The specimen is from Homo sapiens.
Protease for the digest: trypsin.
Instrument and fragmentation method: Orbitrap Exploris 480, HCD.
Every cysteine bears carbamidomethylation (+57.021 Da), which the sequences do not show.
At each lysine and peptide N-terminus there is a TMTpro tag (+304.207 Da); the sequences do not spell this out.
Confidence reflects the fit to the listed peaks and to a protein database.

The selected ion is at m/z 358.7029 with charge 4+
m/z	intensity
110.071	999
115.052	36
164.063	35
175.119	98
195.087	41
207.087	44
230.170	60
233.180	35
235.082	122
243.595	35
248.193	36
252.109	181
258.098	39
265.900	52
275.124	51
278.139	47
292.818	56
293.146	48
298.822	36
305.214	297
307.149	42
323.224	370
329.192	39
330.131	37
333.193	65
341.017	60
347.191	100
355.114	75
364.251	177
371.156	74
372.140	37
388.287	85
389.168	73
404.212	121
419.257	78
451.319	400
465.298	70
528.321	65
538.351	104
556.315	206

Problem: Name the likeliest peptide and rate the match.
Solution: NHHNSSK
Match confidence: 99%
Next best: -

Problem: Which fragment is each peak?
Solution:
y1	451.319
y2	538.351
b1	419.257
b2	556.315
b3++	347.191
b4++	404.212
b5+++	298.822
a2	528.321
int(HN)	252.109
int(HH)	275.124
int(HHN)	389.168
imm H	110.071
cleaved tag	305.214

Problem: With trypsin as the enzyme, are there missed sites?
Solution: Missed cleavages: none.

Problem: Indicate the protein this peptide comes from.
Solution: Filaggrin (FLG, P20930), residues 176 to 182.

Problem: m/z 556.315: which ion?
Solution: You are looking at b2 at m/z 556.315, which corresponds to the first 2 residues (NH), charge 1+.

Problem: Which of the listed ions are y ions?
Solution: y1 and y2.